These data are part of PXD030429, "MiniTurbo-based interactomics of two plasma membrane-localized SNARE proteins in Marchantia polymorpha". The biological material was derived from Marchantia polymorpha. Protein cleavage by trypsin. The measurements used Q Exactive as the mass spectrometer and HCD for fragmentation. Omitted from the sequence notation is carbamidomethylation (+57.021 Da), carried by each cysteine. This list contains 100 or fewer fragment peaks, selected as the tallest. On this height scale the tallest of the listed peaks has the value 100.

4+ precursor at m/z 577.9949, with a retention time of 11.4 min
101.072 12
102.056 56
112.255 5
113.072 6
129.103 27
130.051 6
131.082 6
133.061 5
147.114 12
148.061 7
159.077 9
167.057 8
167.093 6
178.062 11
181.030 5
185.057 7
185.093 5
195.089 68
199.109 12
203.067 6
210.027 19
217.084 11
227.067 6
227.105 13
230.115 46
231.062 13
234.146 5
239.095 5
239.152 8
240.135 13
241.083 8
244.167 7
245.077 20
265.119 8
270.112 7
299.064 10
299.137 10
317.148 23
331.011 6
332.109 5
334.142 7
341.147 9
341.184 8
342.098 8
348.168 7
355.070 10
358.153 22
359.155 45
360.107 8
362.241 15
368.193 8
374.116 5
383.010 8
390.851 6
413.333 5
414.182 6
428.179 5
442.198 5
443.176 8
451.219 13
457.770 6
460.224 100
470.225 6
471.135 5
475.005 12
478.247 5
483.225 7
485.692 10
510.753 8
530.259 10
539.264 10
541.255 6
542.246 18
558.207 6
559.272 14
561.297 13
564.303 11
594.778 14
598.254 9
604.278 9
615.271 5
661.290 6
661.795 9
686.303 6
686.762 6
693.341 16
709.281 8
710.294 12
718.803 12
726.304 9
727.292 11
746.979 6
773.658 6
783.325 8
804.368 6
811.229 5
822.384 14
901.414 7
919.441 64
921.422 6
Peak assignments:
101.072	a1
102.056	immonium E
129.103	y1-H2O
147.114	y1
234.146	y2
239.152	b2-H2O
240.135	b2-NH3
299.137	b5-H2O^2+
332.109	internal-ESD
360.107	internal-DDE
362.241	y3
368.193	b3-NH3
428.179	b7-H2O^2+
443.176	internal-PEES
451.219	y8-H2O^2+
460.224	y8^2+
483.225	b4-NH3
485.692	b8-H2O^2+
510.753	y9^2+
530.259	y10-H2O^2+
539.264	y10^2+
558.207	internal-PEESD
564.303	y5
594.778	y11-H2O^2+
598.254	b5-NH3
615.271	b5
661.290	y12^2+
661.795	y12^2+ isotope
686.303	internal-PEESDK
686.762	b12-H2O^2+
693.341	y6
710.294	y13-NH3^2+
718.803	y13^2+
726.304	b6-H2O
727.292	b6-NH3
783.325	y14^2+
804.368	y7-H2O
822.384	y7
901.414	y8-H2O
919.441	y8
Candidate: QKQDDEEDDEGTPEESDKSK
How sure: firm, 99%
Elemental formula: C90H141N25O46
Theoretical neutral mass: 2307.9463 Da
Mass error: +1.8 ppm
Share of listed intensity explained: 47%
Cleavages seen: 13 of 19
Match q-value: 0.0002
Protein: HMG box domain-containing protein (AXG93_777s1140, A0A176VRX4)
Order taken from the database: Q1-D5, D9-E10, S16-D17